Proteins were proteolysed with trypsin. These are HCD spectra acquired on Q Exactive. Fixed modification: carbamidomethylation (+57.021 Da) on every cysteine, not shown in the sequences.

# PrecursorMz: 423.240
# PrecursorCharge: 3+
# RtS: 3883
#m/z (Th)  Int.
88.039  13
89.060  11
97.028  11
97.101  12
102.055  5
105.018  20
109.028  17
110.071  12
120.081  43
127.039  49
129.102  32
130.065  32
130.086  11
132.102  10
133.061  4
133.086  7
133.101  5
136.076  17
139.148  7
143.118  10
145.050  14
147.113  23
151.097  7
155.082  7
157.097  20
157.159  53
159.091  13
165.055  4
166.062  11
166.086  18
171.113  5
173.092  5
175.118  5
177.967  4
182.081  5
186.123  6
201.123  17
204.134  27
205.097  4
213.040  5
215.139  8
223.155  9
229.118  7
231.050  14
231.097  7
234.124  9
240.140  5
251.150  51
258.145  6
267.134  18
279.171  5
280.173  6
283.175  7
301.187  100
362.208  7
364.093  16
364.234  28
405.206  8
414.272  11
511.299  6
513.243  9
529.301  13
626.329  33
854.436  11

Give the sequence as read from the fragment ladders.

The precursor ion at m/z 423.240 carries charge 3+, so its neutral mass is 1266.698 Da.

Start at 19.018 (water plus a proton) and follow the y series from the C-terminus:
y1 147.113: +128.095 = K
y2 204.134: +57.021 = G
y3 301.187: +97.053 = P
y4 414.272: +113.085 = L/I
y5 529.301: +115.029 = D
Remaining mass between the last y ion and MH+: 738.40 = a gap, left open

b series, reading in from the N-terminus, initial value a proton (1.007):
b2 251.150: +250.143 = a gap consistent with H + L/I
b3 364.234: +113.084 = L/I
b4 511.299: +147.065 = F
b5 626.329: +115.030 = D
b7 854.436: +228.107 = a gap consistent with D + L/I, or E + V, or M + P

Across the two ladders, b 626.329 to the complement of y 529.301: 113.08 = L/I

The steps fix [gap 250.143]LFDLDLPGK, where a mass stands for residues that they leave open. Any L could be I.

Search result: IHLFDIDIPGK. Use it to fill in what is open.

IH weighs 250.143, for the gap of 250.143.
Its calculated mass is 1266.697 Da, and the precursor gives 1266.698.

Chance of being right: 0.99
What each peak is: 88.039 (Imm-D), 110.071 (Imm-H), 120.081 (Imm-F), 129.102 (y1-H2O), 130.086 (y1-NH3), 147.113 (y1), 151.097 (y3++), 186.123 (y2-H2O), 204.134 (y2), 223.155 (a2), 251.150 (b2), 283.175 (y3-H2O), 301.187 (y3), 364.234 (b3), 414.272 (y4), 511.299 (b4), 513.243 (int(HLFD)), 529.301 (y5), 626.329 (b5), 854.436 (b7)